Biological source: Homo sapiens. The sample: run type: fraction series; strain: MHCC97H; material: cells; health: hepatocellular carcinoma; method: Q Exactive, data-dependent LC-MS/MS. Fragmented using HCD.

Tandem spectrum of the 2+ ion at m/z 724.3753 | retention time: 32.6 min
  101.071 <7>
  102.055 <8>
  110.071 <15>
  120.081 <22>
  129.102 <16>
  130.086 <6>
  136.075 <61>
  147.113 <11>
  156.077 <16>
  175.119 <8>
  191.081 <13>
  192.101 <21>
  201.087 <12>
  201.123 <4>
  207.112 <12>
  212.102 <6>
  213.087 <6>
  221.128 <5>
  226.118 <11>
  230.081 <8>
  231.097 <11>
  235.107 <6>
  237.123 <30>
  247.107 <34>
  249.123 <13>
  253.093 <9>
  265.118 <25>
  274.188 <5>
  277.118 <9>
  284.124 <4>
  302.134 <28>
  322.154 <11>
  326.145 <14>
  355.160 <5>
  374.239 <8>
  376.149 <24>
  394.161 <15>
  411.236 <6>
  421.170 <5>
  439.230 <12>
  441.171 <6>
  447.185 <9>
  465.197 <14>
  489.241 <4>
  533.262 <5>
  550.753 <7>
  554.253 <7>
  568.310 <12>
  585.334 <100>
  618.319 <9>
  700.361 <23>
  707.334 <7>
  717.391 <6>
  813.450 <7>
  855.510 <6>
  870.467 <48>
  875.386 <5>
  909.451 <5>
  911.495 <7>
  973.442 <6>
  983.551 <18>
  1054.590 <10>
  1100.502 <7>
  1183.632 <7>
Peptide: YTEALGIDPNNIK
Conf.: 99%
Molecular formula: C64H102N16O22
Calculated mass: 1446.7355 Da
Error: +0.4 ppm
Stretches of unproven order: Y1-T2, P9-N10, N11-I12
Marked peaks: 102.055 Imm-E, 129.102 y1-H2O, 130.086 y1-NH3, 136.075 Imm-Y, 147.113 y1, 201.087 int EA, 212.102 int PN, 213.087 int DP, 231.097 int TE, 237.123 a2, 247.107 b2-H2O, 265.118 b2, 284.124 int TEA-H2O, 302.134 int TEA, 326.145 int PNN, 374.239 y3, 376.149 b3-H2O, 394.161 b3, 439.230 int PNNI, 441.171 int DPNN, 447.185 b4-H2O, 465.197 b4, 568.310 y5-NH3, 585.334 y5, 700.361 y6, 813.450 y7, 870.467 y8, 983.551 y9, 1054.590 y10, 1183.632 y11